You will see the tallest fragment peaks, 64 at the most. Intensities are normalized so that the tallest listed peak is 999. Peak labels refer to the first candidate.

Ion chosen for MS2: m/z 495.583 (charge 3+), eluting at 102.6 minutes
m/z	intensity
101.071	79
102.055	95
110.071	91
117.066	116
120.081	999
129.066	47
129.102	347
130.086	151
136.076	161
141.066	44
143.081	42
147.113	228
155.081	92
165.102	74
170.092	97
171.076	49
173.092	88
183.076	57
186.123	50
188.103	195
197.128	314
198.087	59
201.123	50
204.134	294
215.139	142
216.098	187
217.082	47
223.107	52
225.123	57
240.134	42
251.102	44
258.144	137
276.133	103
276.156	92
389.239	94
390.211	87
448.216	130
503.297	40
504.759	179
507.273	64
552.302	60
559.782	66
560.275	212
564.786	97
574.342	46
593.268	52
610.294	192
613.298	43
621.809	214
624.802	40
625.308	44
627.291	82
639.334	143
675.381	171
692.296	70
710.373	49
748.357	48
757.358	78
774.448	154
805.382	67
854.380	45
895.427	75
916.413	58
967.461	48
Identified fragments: 147.113 [y1], 276.156 [y2], 389.239 [y3], 552.302 [y4], 639.334 [y5], 710.373 [y6], 507.273 [y8++], 564.786 [y9++], 621.809 [y10++], 129.102 [y1-H2O], 130.086 [y1-NH3], 258.144 [y2-H2O], 613.298 [y10-NH3++], 225.123 [b2-H2O], 610.294 [b5-H2O], 757.358 [b6-H2O], 916.413 [b8-NH3], 102.055 [a1], 215.139 [a2], 223.107 [internal SY-CO], 251.102 [internal SY], 120.081 [imm F], 136.076 [imm Y]
Likeliest peptide: ELNDRFASYIEK (prob. 99%)
Chemical formula: C66H101N17O22
Monoisotopic mass: 1483.7307 Da
Matched intensity: 48%
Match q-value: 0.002
Source protein: Glial fibrillary acidic protein (GFAP, P14136)
Protein positions: 75-86
Organism: Homo sapiens
Precursor neutral mass: 1483.727 Da
Peptide ends: one end was not made by the enzyme

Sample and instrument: The sample material stems from Homo sapiens. The peptides result from digestion with trypsin. Note that fragmentation was by HCD.